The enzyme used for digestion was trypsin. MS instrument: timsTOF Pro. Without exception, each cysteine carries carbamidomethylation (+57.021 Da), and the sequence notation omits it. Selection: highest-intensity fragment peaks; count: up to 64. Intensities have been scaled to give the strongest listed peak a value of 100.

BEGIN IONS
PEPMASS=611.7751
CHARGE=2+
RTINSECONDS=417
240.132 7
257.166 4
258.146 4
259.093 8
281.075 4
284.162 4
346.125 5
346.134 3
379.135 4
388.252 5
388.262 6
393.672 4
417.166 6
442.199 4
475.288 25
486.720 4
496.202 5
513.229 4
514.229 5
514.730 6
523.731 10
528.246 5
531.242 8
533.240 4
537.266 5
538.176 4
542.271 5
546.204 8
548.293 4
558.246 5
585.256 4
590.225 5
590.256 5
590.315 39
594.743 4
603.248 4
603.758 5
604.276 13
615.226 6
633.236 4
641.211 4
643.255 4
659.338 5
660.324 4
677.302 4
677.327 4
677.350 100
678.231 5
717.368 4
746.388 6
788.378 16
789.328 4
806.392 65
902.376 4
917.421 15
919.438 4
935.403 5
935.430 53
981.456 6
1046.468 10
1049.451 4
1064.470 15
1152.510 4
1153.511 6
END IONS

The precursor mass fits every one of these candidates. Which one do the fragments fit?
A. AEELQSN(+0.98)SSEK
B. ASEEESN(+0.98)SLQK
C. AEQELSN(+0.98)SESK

Option B, ASEEESN(+0.98)SLQK. Tally of matched b and y ions: 0 for A, 10 for B and 0 for C.

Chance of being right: 0.99
Peak labels:
388.252 y3
475.288 y4
590.315 y5
677.350 y6
806.392 y7
935.430 y8
1064.470 y9
417.166 b4
546.204 b5
633.236 b6
258.146 y2-NH3
659.338 y6-H2O
660.324 y6-NH3
788.378 y7-H2O
917.421 y8-H2O
1046.468 y9-H2O
523.731 y9-H2O++
615.226 b6-H2O
259.093 int EE
346.125 int SEE